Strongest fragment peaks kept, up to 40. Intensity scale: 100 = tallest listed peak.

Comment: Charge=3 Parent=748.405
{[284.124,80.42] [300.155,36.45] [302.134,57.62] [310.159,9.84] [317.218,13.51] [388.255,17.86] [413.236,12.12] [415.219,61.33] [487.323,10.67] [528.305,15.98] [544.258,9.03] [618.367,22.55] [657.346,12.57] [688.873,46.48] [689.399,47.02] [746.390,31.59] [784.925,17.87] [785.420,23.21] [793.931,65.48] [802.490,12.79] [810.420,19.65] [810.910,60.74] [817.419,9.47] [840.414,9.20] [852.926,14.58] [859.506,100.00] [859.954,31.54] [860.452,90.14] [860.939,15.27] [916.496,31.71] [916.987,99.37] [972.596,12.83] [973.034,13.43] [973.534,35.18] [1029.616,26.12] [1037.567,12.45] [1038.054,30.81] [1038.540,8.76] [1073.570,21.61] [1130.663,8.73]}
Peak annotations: y3 +AVK = 317.218, y4 +A = 388.255, y5 +V = 487.323, y6 +M = 618.367, y7 +A = 689.399, y8 +L = 802.490, y9 +G = 859.506, y10 +I = 972.596, y11 +G = 1029.616, y12 +T = 1130.663, y17++ = 793.931, b3 +DSV = 302.134, b4 +I = 415.219, b5 +I = 528.305, b6 +E = 657.346, y17-H2O++ = 784.925, y17-NH3++ = 785.420, b3-H2O = 284.124
Interpretation: DSVIIEPTSGNTGIGLAMVAAVK 0.99
PTMs: none; Bonds covered: 14 of 22; Precursor neutral mass: 2242.193 Da; Stretches of unproven order: D1-V3, P7-N11, A21-K23

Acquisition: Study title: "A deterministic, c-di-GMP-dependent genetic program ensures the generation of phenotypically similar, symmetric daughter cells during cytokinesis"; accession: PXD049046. Sample from Myxococcus xanthus. Recorded for this sample: material: cells; treatment: biotin 100 µM and cephalexin 35 µg/ml; time: 4 h; medium: 1% CTT liquid medium; extract: streptavidin enrichment of biotinylated proteins, on-bead tryptic digest. Cleavage enzyme: trypsin. Fragmentation: HCD; instrument: Orbitrap Exploris 480.